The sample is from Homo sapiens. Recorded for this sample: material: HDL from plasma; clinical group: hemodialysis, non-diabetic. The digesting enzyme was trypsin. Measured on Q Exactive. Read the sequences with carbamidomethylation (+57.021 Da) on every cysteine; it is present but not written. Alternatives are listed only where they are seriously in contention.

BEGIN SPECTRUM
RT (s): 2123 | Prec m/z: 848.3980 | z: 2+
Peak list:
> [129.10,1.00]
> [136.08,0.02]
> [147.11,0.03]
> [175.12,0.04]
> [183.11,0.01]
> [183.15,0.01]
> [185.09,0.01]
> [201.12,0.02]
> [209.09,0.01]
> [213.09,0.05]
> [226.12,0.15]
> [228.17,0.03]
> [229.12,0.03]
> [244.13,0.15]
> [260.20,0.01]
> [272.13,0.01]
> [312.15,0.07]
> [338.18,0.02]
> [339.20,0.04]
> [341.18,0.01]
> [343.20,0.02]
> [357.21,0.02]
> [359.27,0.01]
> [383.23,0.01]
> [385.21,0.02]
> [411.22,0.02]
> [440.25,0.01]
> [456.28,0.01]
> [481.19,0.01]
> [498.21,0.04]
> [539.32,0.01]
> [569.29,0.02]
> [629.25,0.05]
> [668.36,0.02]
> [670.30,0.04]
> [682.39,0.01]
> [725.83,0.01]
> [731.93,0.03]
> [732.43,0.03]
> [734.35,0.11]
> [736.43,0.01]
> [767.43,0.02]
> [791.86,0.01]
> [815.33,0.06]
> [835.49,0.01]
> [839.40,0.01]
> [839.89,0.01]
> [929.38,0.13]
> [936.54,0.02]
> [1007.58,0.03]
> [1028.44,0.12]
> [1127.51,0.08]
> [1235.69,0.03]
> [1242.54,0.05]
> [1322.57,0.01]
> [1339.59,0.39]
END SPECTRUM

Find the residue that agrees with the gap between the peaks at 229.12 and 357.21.
Spacing 128.09 -> lysine (K), residue mass 128.09.

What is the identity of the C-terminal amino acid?
R, arginine.

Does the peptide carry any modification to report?
No reportable modification.

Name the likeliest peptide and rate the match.
LDKPDVVNWMCYR, probability 0.90

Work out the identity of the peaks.
* 136.08 = imm. Y
* 175.12 = y1
* 185.09 = int PD-CO
* 201.12 = a2
* 213.09 = int PD
* 229.12 = b2
* 244.13 = int DK
* 312.15 = int PDV
* 338.18 = y2
* 339.20 = b3-H2O
* 341.18 = int DKP
* 357.21 = b3
* 411.22 = int PDVV
* 440.25 = int KPDV
* 481.19 = y3-NH3
* 498.21 = y3
* 569.29 = b5
* 629.25 = y4
* 668.36 = b6
* 670.30 = y10++
* 725.83 = y11-NH3++
* 734.35 = y11++
* 767.43 = b7
* 791.86 = y12++
* 815.33 = y5
* 839.40 = precursor-H2O++
* 839.89 = precursor-NH3++
* 929.38 = y6
* 1028.44 = y7
* 1127.51 = y8
* 1242.54 = y9
* 1322.57 = y10-NH3
* 1339.59 = y10

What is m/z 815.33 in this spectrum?
The peak at m/z 815.33 is y5: the last 5 residues (WMCYR), charge 1+.

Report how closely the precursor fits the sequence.
theoretical_mz=848.4027; error=-5.6 ppm.

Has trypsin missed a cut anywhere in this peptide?
No missed sites.